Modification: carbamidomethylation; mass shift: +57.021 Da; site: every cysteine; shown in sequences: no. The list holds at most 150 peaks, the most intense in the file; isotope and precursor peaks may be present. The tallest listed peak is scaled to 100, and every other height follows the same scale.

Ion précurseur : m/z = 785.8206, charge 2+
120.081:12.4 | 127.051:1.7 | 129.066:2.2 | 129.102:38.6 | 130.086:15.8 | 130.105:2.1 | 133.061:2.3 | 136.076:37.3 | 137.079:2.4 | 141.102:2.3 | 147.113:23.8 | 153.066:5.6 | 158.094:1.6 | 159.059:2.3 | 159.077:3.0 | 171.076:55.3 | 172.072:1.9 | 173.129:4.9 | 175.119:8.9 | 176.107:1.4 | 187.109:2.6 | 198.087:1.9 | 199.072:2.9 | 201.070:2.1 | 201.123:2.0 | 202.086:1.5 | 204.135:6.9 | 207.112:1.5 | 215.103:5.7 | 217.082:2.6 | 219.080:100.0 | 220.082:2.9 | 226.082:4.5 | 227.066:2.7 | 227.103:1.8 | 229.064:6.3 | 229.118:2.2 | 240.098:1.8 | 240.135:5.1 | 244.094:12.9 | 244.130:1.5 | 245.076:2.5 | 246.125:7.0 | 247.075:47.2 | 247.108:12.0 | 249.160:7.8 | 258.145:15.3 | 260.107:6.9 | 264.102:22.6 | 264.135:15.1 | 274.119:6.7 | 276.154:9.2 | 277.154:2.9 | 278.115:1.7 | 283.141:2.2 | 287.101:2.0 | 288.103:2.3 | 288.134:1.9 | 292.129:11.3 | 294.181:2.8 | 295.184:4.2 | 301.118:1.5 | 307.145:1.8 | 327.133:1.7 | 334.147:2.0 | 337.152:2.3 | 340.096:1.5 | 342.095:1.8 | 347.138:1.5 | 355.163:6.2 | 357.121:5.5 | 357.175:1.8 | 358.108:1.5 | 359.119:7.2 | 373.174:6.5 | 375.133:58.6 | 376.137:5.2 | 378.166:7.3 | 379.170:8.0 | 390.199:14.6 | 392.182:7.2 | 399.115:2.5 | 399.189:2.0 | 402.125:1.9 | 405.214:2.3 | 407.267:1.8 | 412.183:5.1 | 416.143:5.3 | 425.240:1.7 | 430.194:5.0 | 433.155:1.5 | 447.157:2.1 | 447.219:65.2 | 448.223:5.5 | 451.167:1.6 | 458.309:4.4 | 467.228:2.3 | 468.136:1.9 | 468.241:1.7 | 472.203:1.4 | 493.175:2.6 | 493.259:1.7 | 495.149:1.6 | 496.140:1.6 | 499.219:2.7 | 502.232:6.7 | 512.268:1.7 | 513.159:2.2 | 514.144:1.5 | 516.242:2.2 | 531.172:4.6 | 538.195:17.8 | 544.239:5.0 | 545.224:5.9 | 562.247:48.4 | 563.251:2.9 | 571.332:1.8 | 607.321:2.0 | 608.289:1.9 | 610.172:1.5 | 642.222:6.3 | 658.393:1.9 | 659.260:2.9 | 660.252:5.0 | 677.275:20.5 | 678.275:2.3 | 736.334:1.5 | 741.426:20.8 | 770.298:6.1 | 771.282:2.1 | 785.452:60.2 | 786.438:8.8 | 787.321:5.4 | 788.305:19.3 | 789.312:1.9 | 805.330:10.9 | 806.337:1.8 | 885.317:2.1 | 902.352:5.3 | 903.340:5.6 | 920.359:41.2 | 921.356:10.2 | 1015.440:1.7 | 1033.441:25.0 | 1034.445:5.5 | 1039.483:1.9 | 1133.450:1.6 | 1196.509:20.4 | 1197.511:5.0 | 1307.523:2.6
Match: DMQYIDQDN(deam)GNEK
Confidence: 0.99
Chemical formula: C63H95N17O28S | Mass error: +0.8 ppm | Explained intensity: 66% | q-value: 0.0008 | Source protein: Glycine--tRNA ligase (glyQS, Q73RR5) | Residues: 289-301 | Protein's organism: Treponema denticola | Neutral mass: 1569.627 Da
Peak labels: y(1)-H2O (129.102) | y(1)-NH3 (130.086) | y(1)-H2O iso1 (130.105) | Imm-Y (136.076) | Imm-Y iso1 (137.079) | y(1) (147.113) | int. GN (172.072) | int. ID-CO (201.123) | a(2) (219.080) | a(2) iso1 (220.082) | b(2)-H2O (229.064) | int. ID (229.118) | int. DQ (244.094) | b(2) (247.075) | int. YI-CO (249.160) | y(2)-H2O (258.145) | int. MQ (260.107) | int. QY-CO (264.135) | y(2) (276.154) | int. YI (277.154) | int. N(deam)GN (287.101) | int. QY (292.129) | a(3) (347.138) | b(3)-H2O (357.121) | int. IDQ (357.175) | b(3)-NH3 (358.108) | int. DQD (359.119) | y(3)-NH3 (373.174) | b(3) (375.133) | b(3) iso1 (376.137) | y(3) (390.199) | int. YID (392.182) | int. DN(deam)GN (402.125) | int. QYI (405.214) | int. QDN(deam)G (416.143) | y(4)-NH3 (430.194) | y(4) (447.219) | y(4) iso1 (448.223) | int. IDQD (472.203) | b(4) (538.195) | y(5)-H2O (544.239) | y(5)-NH3 (545.224) | y(5) (562.247) | y(5) iso1 (563.251) | y(6)-H2O (659.260) | y(6)-NH3 (660.252) | y(6) (677.275) | y(6) iso1 (678.275) | y(7)-NH3 (788.305) | y(7)-NH3 iso1 (789.312) | y(7) (805.330) | y(7) iso1 (806.337) | y(8)-H2O (902.352) | y(8)-NH3 (903.340) | y(8) (920.359) | y(8) iso1 (921.356) | y(9)-H2O (1015.440) | y(9) (1033.441) | y(9) iso1 (1034.445) | y(10) (1196.509) | y(10) iso1 (1197.511)

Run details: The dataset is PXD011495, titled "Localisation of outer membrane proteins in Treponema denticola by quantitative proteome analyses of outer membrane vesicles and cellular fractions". Origin (species): Treponema denticola ATCC 35405. Digested with trypsin. The measurements were made on Q Exactive.